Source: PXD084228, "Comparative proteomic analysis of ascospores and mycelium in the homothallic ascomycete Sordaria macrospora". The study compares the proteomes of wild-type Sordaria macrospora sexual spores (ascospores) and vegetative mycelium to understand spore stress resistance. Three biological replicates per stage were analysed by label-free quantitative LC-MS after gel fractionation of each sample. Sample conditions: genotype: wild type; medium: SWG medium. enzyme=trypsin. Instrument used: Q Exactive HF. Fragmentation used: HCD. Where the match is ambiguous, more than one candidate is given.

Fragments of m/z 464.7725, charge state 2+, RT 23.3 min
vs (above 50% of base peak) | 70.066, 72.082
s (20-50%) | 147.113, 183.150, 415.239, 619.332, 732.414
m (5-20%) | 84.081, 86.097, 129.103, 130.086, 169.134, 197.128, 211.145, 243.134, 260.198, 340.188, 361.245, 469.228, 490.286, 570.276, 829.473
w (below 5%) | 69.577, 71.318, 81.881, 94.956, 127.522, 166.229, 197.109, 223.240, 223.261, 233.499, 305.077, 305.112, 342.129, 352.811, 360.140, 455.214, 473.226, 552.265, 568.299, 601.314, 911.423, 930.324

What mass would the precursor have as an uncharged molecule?
927.530 Da, calculated as (m/z − 1.00728) × 2.

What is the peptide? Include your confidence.
VPLEETLK
Est. probability: 0.99

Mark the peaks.
70.066 -> imm. P, 72.082 -> imm. V, 84.081 -> imm. K-NH3, 86.097 -> imm. L/I, 129.103 -> y1-H2O, 130.086 -> y1-NH3, 147.113 -> y1, 169.134 -> a2, 183.150 -> internal PL-CO, 197.128 -> b2, 211.145 -> internal PL, 243.134 -> internal LE, 260.198 -> y2, 340.188 -> internal PLE, 342.129 -> internal EET-H2O, 360.140 -> internal EET, 361.245 -> y3, 415.239 -> y7++, 469.228 -> internal PLEE, 473.226 -> internal LEET, 490.286 -> y4, 568.299 -> b5, 570.276 -> internal PLEET, 601.314 -> y5-H2O, 619.332 -> y5, 732.414 -> y6, 829.473 -> y7